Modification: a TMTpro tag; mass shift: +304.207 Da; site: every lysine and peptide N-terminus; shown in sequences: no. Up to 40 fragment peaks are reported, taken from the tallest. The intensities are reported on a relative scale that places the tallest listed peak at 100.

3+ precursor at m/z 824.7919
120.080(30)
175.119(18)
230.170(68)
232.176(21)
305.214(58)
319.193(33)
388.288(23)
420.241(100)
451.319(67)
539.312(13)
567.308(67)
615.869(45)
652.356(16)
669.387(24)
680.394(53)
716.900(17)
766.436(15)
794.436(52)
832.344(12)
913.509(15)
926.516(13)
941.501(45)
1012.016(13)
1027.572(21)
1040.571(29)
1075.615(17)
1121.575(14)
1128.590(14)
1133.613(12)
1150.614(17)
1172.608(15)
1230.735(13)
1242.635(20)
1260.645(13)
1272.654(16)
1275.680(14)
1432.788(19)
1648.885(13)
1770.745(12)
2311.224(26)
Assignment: DFINFVSDKEW(diox)K
Certainty: high
Modified residues: dioxidation on W11 | Chemical formula: C96[13C]21H177N19[15N]6O32 | Calculated monoisotopic mass: 2471.3518 Da | Mass error: +0.8 ppm | Share of listed intensity explained: 63% | Bond coverage: 9 of 11 | From protein: Thioredoxin-related transmembrane protein 1 (Tmx1, Q8VBT0) | Precursor neutral mass: 2471.354 Da
What each peak is: [(120.080, "immonium F"), (305.214, "whole tag"), (420.241, "b(1)"), (451.319, "y(1)"), (539.312, "a(2)"), (567.308, "b(2)"), (615.869, "y(4)^2"), (652.356, "y(2)-NH3"), (669.387, "y(2)"), (680.394, "b(3)"), (716.900, "y(6)^2"), (766.436, "y(7)^2"), (794.436, "b(4)"), (913.509, "a(5)"), (941.501, "b(5)"), (1040.571, "b(6)"), (1230.735, "y(4)"), (1242.635, "b(8)"), (1432.788, "y(6)")]

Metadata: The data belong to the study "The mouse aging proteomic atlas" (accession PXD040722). The sample was sourced from Mus musculus. Conditions of this sample: strain: C57BL/6J; genotype: wild type; mixed in run: ages 6, 15, 24 and 30 months. The enzyme used for digestion was trypsin. These spectra were measured on Orbitrap Fusion Lumos.